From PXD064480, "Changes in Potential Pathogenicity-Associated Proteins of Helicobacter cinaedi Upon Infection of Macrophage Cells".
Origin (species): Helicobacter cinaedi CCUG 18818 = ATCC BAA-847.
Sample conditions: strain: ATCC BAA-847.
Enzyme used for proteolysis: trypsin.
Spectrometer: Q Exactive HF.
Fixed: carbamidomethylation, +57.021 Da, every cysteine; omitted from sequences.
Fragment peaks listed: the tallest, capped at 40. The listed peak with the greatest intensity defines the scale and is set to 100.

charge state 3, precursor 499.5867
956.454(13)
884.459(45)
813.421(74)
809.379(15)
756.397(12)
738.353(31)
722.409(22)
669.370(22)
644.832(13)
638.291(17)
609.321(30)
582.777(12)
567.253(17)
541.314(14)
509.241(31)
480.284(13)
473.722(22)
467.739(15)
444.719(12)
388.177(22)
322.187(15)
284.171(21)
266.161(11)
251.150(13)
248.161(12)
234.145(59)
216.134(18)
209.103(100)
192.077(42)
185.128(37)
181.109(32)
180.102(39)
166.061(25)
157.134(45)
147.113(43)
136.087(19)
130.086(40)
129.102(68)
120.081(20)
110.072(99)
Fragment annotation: b2 209.103; imm. H 110.072; y1-H2O 129.102; y2 234.145; y1 147.113; y1-NH3 130.086; a2 181.109; b9^2 509.241; y5 609.321; y6 722.409; b7^2 388.177; imm. F 120.081; y2-H2O 216.134; b6 638.291; b3 322.187; y11^2 644.832; HL internal 251.150; y4 480.284; b10^2 582.777; b8^2 444.719
Suggested sequence: AHLDSNHLEFVSK
Chance of being right: 0.99
Other candidates: none in contention
Molecular formula: C66H101N19O21
Theoretical neutral mass: 1495.7419 Da
Mass error: -2.4 ppm
Explained intensity: 56%
From protein: dihydropteroate synthase (folP, A0AAI8QGA1)
Position in protein: 113-125
Species: Helicobacter cinaedi
Measured neutral mass: 1495.738 Da